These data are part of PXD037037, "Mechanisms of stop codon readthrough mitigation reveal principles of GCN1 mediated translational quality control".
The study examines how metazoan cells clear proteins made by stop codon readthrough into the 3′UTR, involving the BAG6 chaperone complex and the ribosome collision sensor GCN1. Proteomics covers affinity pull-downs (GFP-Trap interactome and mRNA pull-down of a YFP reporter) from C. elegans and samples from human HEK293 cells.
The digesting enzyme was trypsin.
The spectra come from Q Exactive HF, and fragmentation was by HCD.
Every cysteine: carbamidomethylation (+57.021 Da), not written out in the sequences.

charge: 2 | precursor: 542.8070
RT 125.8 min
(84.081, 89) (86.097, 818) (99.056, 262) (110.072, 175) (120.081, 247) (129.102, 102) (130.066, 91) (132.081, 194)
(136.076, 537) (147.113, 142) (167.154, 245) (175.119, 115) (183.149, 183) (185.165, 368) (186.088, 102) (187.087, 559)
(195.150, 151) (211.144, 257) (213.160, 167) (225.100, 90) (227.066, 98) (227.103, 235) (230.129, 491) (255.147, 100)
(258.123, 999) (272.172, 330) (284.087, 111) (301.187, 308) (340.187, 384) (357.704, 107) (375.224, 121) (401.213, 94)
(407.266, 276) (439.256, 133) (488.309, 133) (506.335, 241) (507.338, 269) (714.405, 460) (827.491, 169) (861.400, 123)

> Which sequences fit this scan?
1. AWLPELVEK (very strong, 99%)

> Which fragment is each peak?
84.081 [Imm-K-NH3]; 86.097 [Imm-L/I]; 129.102 [y1-H2O]; 147.113 [y1]; 230.129 [a2]; 258.123 [b2]; 340.187 [internal-LPE]; 357.704 [y6²⁺]; 375.224 [y3]; 439.256 [internal-PELV]; 488.309 [y4]; 714.405 [y6]; 827.491 [y7]

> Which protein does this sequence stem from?
Probable methylmalonate-semialdehyde/malonate-semialdehyde dehydrogenase [acylating], mitochondrial (alh-8, P52713, Caenorhabditis elegans), residues 321 to 329.

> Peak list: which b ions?
b2.

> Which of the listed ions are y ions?
y1, y3, y4, y6 and y7.